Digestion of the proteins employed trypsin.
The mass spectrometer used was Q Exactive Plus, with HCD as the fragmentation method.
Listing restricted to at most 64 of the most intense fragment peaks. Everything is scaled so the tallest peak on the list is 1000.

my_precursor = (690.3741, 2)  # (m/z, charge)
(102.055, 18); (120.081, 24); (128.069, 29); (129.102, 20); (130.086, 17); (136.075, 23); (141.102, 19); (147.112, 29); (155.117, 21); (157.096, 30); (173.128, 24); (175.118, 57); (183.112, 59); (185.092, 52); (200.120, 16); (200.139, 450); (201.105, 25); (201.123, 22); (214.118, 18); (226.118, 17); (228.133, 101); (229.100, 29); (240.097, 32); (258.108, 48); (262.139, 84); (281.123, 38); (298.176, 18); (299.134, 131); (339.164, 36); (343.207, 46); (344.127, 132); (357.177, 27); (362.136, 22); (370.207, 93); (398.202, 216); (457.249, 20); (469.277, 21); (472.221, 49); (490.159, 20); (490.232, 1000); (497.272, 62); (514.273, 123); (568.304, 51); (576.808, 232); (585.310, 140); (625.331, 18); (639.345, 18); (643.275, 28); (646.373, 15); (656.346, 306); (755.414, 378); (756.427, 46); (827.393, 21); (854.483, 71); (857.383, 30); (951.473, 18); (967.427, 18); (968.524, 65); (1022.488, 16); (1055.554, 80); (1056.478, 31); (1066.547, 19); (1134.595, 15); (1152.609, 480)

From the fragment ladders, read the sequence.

Precursor m/z = 690.3741, charge = 2+, neutral mass = 1378.734 Da.

y ladder (C-terminus first), start = water + proton (19.018):
y1 175.118: +156.100 = R
y3 343.207: +168.089 = perhaps A + P (order unknown)
y4 457.249: +114.042 = N
y5 514.273: +57.024 = G
y6 585.310: +71.037 = A
y7 656.346: +71.036 = A
y8 755.414: +99.068 = V
y9 854.483: +99.069 = V
y10 968.524: +114.041 = N
y11 1055.554: +87.030 = S
y12 1152.609: +97.055 = P
MH+ - last y ion: 227.13 = perhaps A + R, or L/I + N, or Q + V (order unknown)

b series, N-terminal residue first, counted from a proton (1.007):
b2 228.133: +227.126 = perhaps A + R, or L/I + N, or Q + V (order unknown)
b? 625.331: +397.198 = a gap that this step does not resolve
b? 1134.595: +509.264 = a gap that this step does not resolve
Spacing between the final b ion and MH+ minus water: 227.14 = perhaps A + R, or L/I + N, or Q + V (order unknown)

Given the precursor mass, the b ion at 1134.595 and the y ion at 343.207 break bonds that are 97.05 apart: P
Given the precursor mass, the b ion at 1134.595 and the y ion at 175.118 break bonds that are 71.04 apart: A

Combined: {227.126}PSNVVAAGNPAR. These steps give only the mass of each gap.

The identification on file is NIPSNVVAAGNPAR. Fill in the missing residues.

227.126 Da is NI, whose residues add up to 227.127.
Total: 1378.732 Da calculated, 1378.734 Da from the precursor.

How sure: near certain, 99%
Marked peaks: 175.12: y1; 343.21: y3; 457.25: y4; 514.27: y5; 585.31: y6; 656.35: y7; 755.41: y8; 854.48: y9; 968.52: y10; 1055.55: y11; 1152.61: y12; 576.81: y12^2; 228.13: b2; 625.33: b6; 1134.60: b12; 200.14: a2; 157.10: internal PS-28; 185.09: internal PS; 214.12: internal NV; 281.12: internal PSN-18; 298.18: internal IPS; 299.13: internal PSN; 398.20: internal PSNV; 497.27: internal PSNVV; 568.30: internal PSNVVA